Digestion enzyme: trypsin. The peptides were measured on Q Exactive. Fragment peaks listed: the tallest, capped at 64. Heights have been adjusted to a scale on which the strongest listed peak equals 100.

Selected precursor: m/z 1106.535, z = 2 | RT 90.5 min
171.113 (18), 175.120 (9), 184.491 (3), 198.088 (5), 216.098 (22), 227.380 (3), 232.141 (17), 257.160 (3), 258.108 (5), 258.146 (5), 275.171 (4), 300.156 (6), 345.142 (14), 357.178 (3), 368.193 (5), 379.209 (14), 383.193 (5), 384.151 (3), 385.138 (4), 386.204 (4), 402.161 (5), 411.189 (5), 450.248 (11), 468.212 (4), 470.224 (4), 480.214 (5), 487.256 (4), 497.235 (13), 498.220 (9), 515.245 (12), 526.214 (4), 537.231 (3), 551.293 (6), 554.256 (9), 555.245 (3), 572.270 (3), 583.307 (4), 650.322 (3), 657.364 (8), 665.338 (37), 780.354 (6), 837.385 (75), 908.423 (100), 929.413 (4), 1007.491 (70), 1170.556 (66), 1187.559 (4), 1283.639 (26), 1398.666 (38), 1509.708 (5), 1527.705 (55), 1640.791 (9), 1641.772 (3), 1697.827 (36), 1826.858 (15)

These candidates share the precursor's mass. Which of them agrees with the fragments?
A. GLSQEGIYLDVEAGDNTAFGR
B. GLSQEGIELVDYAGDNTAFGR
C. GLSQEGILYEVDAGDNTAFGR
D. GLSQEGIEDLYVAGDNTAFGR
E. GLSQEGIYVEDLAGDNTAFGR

Option D. How many b and y ions match? 18 for A, 19 for B, 18 for C, 22 for D and 18 for E.

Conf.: 0.99
Ion assignments:
b2: 171.113
y1: 175.120
int SQ-H2O: 198.088
int SQ: 216.098
y2: 232.141
int QE: 258.108
b3: 258.146
int EGI: 300.156
int SQE: 345.142
b4-H2O: 368.193
y3: 379.209
b4: 386.204
int SQEG: 402.161
y4: 450.248
b5-H2O: 497.235
b5-NH3: 498.220
b5: 515.245
y5: 551.293
b6-H2O: 554.256
b6-NH3: 555.245
b6: 572.270
y6: 665.338
y8: 837.385
y9: 908.423
b9: 929.413
y10: 1007.491
y11: 1170.556
b11-H2O: 1187.559
y12: 1283.639
y13: 1398.666
y14-H2O: 1509.708
y14: 1527.705
y15: 1640.791
y16: 1697.827
y17: 1826.858